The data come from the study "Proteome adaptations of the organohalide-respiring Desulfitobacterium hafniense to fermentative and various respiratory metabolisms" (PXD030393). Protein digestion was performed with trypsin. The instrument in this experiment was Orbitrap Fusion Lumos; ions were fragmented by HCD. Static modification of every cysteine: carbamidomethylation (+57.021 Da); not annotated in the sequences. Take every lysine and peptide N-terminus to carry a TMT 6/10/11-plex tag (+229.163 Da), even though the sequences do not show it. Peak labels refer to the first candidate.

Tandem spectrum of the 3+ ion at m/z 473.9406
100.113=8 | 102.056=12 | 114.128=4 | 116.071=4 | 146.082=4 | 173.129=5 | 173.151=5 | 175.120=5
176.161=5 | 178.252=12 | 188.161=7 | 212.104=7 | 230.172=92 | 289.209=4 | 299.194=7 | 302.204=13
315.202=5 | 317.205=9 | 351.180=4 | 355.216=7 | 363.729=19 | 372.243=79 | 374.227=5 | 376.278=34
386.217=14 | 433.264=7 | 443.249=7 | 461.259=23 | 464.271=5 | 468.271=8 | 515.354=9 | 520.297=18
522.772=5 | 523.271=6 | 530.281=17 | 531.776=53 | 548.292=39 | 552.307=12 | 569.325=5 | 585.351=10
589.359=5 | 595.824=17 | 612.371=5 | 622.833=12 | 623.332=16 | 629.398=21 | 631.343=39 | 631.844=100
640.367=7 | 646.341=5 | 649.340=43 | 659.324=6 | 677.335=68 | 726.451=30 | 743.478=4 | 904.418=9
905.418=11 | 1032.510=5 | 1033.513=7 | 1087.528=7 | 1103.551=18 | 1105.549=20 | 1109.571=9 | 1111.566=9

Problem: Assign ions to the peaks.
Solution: 376.278 y1 +K, 743.478 y4 +PNR, 372.243 y4^2+, 552.307 y8^2+, 317.205 b1 +S, 374.227 b2 +G, 461.259 b3 +S, 548.292 b4 +S, 677.335 b5 +E, 522.772 b8^2+ +PNR, 515.354 y2-NH3, 629.398 y3-NH3, 315.202 y3-NH3^2+, 726.451 y4-NH3, 363.729 y4-NH3^2+, 443.249 b3-H2O, 530.281 b4-H2O, 659.324 b5-H2O, 289.209 a1, 433.264 a3, 520.297 a4, 649.340 a5, 102.056 E immonium, 230.172 intact tag, 523.271 b8^2+ isotope

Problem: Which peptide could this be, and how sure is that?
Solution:
#1 SGSSEPNRK (confidence 0.99)

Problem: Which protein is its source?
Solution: Large ribosomal subunit protein uL11 (rplK, B8G1V0), residues 87 to 95.

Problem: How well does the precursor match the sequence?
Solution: Taking 473.9367 as the calculated m/z, the error equals +8.2 ppm.

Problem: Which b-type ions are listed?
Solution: b1, b2, b3, b4, b5 and b8.